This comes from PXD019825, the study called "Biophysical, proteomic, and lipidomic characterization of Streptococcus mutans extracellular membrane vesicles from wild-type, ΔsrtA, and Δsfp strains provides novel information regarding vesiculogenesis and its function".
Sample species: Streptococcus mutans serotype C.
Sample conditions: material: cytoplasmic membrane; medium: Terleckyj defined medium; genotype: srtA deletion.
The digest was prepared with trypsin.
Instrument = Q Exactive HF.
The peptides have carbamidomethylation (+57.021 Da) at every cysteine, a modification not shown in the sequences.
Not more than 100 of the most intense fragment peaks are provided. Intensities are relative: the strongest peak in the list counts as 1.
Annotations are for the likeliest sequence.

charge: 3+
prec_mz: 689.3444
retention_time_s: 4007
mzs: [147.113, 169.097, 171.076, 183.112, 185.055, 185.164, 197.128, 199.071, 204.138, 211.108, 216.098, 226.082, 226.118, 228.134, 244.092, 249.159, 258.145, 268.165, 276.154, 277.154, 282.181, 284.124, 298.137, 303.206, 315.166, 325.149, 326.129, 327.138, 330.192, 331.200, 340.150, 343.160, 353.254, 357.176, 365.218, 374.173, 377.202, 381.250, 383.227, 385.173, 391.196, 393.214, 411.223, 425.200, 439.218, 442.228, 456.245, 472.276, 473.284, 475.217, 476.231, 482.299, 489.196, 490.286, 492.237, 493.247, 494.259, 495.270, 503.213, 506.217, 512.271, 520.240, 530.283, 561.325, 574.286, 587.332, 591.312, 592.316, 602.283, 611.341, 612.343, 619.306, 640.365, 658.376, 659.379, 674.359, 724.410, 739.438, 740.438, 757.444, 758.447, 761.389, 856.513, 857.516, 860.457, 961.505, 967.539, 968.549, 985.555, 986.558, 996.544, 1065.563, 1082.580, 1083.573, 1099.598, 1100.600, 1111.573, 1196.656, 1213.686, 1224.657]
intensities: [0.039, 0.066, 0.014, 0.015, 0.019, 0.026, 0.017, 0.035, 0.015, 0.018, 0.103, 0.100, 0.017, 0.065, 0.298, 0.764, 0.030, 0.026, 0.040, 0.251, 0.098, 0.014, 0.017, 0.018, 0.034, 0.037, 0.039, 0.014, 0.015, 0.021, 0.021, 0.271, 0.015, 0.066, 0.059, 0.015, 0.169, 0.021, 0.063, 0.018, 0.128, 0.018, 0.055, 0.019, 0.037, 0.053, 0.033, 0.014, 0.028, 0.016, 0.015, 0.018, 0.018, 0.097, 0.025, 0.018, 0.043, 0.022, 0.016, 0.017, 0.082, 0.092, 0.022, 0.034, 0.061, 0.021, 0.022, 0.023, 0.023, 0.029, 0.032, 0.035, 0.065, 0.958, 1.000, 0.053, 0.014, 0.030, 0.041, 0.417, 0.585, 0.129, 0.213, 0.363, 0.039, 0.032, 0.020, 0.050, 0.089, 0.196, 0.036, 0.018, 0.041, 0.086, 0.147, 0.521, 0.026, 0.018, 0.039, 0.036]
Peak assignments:
y(7): 761.389
y(6): 674.359
y(8): 860.457
y(9): 961.505
y(4): 473.284
y(5): 587.332
Putative IDs: {"GSSPQASEITFTVSSNGQLR": "90%"}
PTMs: none
Chemical formula: C86H140N26O33
Precursor error: +1.8 ppm
Bonds covered: 6 of 19
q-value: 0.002
Apparently also in the isolation window: YLNEVVPALTEK, 2+, precursor 688.38. Ions: y(1) 147.113, y(2) 276.154, b(2) 277.154, y(3) 377.202, b(3) 391.196, y(4) 490.286, b(4) 520.240, y(5) 561.325, b(5) 619.306, y(6) 658.376, y(7) 757.444, y(8) 856.513, y(9) 985.555, y(10) 1099.598, b(10) 1100.600